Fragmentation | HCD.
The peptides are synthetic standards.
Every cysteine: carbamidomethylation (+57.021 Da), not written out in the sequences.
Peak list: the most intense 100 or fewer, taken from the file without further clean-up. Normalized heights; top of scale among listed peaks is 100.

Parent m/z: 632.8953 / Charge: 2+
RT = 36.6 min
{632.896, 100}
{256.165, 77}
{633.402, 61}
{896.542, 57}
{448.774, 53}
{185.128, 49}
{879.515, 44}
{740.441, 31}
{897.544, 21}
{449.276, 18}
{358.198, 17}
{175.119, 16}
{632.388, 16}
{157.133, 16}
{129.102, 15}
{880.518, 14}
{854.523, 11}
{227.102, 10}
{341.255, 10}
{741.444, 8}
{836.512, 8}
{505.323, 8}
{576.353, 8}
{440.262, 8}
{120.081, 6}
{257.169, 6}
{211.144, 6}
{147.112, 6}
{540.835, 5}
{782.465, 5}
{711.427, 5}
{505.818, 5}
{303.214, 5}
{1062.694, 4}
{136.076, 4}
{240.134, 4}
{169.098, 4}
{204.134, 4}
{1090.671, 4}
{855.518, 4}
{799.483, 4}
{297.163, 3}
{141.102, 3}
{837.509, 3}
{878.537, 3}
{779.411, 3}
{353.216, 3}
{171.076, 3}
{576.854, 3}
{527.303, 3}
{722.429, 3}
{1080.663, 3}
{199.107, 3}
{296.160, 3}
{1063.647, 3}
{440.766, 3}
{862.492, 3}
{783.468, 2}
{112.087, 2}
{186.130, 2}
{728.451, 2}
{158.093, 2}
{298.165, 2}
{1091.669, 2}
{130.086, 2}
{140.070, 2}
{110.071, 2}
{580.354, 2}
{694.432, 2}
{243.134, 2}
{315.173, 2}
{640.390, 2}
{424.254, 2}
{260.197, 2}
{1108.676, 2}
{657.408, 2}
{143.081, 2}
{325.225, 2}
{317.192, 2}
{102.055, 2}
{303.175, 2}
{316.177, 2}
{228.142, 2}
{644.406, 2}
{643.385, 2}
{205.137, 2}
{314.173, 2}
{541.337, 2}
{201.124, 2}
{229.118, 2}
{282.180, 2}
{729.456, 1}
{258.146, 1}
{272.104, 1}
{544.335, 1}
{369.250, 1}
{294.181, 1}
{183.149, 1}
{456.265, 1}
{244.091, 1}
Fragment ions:
632.896 → precursor^2
256.165 → b3
633.402 → precursor^2+i
896.542 → y9
448.774 → y9^2
185.128 → b2
879.515 → y9-17
897.544 → y9+i
449.276 → y9^2+i
175.119 → y1
157.133 → a2
880.518 → y9-17+i
341.255 → a4
576.353 → y12^2
440.262 → y9-17^2
257.169 → b3+i
211.144 → internal-IP
540.835 → y11^2
782.465 → y8-17
711.427 → y7-17
240.134 → internal-PAA
169.098 → internal-PA
1090.671 → b12
799.483 → y8
141.102 → internal-PA-28
353.216 → internal-AAIP
576.854 → y12^2+i
527.303 → y5-17
1080.663 → y11
1063.647 → y11-17
440.766 → y9-17^2+i
783.468 → y8-17+i
112.087 → R-17 immonium
186.130 → b2+i
728.451 → y7
158.093 → y1-17
1091.669 → b12+i
580.354 → internal-PAALAR
640.390 → y6-17
424.254 → internal-PAALA
657.408 → y6
143.081 → internal-AA
317.192 → y3
541.337 → y11^2+i
282.180 → internal-AIP
729.456 → y7+i
544.335 → y5
369.250 → b4
183.149 → internal-IP-28
456.265 → y4-17
Possible identities: {"LAAIPAALARAAR": "high, 99%"}
PTMs: none
Mass error: -1.2 ppm
Share of listed intensity explained: 74%
Neutral mass: 1263.776 Da